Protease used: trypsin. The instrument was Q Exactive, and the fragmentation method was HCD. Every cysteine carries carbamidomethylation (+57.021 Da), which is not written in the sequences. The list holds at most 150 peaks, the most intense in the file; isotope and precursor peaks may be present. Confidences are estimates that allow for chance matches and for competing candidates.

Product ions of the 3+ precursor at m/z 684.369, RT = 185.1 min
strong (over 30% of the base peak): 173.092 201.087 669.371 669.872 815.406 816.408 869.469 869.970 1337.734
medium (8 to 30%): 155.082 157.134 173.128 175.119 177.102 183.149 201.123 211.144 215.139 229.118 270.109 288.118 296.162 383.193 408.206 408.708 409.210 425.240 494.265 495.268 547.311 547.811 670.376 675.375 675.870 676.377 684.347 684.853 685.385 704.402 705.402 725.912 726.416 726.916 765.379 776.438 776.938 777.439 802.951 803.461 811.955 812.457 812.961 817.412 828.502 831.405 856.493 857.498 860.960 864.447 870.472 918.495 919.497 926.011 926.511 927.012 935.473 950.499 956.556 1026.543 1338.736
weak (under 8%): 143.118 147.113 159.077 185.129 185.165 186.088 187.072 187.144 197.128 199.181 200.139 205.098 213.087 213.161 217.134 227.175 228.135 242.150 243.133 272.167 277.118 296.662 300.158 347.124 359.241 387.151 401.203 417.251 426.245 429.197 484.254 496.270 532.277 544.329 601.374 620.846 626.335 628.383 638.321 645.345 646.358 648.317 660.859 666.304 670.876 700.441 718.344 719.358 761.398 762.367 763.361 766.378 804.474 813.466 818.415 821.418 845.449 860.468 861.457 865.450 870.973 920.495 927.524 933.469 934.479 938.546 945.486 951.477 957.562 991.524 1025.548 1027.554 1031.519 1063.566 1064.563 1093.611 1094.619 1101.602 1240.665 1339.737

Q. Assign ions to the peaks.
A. 175.119 [y1 +R] | 359.241 [y3 +LA] | 601.374 [y5 +LE] | 700.441 [y6 +V] | 828.502 [y7 +Q] | 956.556 [y8 +Q] | 1093.611 [y9 +H] | 547.311 [y9++] | 620.846 [y10++ +F] | 1337.734 [y11 +P] | 669.371 [y11++] | 725.912 [y12++ +L] | 776.438 [y13++ +T] | 811.955 [y14++ +A] | 869.469 [y15++ +D] | 926.011 [y16++ +I] | 201.087 [b2 +AE] | 429.197 [b4 +ID] | 938.546 [y8-H2O] | 660.859 [y11-NH3++] | 802.951 [y14-H2O++] | 860.468 [y15-H2O++] | 860.960 [y15-NH3++] | 296.162 [b3-H2O] | 173.092 [a2] | 401.203 [a4] | 157.134 [internal LA-CO] | 159.077 [internal DA-CO] | 183.149 [internal LP-CO] | 185.129 [internal LA] | 185.165 [internal VL-CO] | 187.072 [internal DA] | 187.144 [internal TL-CO] | 197.128 [internal TL-H2O] | 200.139 [internal QV-CO] | 201.123 [internal ID-CO] | 211.144 [internal LP] | 213.161 [internal VL] | 215.139 [internal TL] | 228.135 [internal QV] | 229.118 [internal ID] | 243.133 [internal EI] | 270.109 [internal DAT-H2O] | 288.118 [internal DAT] | 300.158 [internal IDA] | 547.811 [y9++ M+1] | 669.872 [y11++ M+1] | 670.376 [y11++ M+2] | 670.876 [y11++ M+3] | 726.416 [y12++ M+1] | 726.916 [y12++ M+2] | 776.938 [y13++ M+1] | 777.439 [y13++ M+2] | 812.457 [y14++ M+1] | 812.961 [y14++ M+2] | 813.466 [y14++ M+3] | 861.457 [y15-NH3++ M+1] | 869.970 [y15++ M+1] | 870.472 [y15++ M+2] | 870.973 [y15++ M+3] | 926.511 [y16++ M+1] | 927.012 [y16++ M+2] | 957.562 [y8 M+1] | 1094.619 [y9 M+1] | 1338.736 [y11 M+1] | 1339.737 [y11 M+2]

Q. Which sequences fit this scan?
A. AEIDATLPFHQQVLELAR, confident, 99%